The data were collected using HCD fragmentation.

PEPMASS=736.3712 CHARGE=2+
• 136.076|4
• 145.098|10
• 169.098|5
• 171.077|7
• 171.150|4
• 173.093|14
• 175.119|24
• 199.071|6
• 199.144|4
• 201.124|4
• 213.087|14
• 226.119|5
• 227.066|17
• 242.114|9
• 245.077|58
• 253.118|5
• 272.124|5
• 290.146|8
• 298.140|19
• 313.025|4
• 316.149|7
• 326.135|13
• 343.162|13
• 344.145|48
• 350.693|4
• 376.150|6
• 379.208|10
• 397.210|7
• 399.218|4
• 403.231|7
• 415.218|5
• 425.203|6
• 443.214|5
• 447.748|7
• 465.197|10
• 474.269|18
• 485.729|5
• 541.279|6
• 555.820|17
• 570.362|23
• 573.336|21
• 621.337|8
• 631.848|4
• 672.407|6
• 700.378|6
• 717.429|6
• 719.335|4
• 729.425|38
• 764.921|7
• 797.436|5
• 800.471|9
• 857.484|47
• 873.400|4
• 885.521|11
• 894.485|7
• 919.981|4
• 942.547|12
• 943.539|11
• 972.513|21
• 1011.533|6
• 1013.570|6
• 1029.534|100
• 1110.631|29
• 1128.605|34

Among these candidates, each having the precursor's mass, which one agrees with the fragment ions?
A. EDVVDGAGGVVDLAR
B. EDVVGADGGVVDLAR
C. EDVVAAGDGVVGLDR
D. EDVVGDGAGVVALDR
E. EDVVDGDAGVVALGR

Answer: D
Count of matched b and y ions: 11 for A, 11 for B, 8 for C, 15 for D and 7 for E.

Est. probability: 0.99
Peak labels:
171.150 VV-CO internal
175.119 y1
199.144 VV internal
227.066 b2-H2O
245.077 b2
272.124 VGD internal
290.146 y2
316.149 a3
326.135 b3-H2O
344.145 b3
403.231 y3
415.218 a4
425.203 b4-H2O
443.214 b4
474.269 y4
573.336 y5
672.407 y6
729.425 y7
800.471 y8
857.484 y9
972.513 y10
1011.533 y11-H2O
1029.534 y11
1128.605 y12